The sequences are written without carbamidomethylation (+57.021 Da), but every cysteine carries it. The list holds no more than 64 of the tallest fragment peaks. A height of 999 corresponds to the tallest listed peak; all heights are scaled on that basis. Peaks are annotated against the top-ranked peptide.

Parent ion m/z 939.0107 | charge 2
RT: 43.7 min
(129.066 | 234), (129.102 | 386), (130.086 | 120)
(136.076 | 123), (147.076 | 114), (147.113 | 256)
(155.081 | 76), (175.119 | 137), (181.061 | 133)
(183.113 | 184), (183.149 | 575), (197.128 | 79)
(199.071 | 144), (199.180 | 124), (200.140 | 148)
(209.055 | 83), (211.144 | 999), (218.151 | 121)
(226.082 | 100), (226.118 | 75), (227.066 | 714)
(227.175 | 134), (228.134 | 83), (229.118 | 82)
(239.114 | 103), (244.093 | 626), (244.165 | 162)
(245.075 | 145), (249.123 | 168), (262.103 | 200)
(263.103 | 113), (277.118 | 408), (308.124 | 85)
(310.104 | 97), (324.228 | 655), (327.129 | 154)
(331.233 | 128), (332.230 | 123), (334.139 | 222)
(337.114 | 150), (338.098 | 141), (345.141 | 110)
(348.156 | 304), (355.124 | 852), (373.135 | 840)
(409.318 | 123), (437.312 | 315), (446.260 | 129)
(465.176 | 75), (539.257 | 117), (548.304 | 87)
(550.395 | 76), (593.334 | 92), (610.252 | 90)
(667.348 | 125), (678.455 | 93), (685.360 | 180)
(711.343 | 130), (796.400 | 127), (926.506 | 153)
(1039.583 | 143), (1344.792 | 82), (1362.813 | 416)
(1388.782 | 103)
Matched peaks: no ion series assigned
Peptide call: no confident match
Neutral mass: 1876.007 Da

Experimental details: Protein cleavage by trypsin. Fragmentation was done with HCD.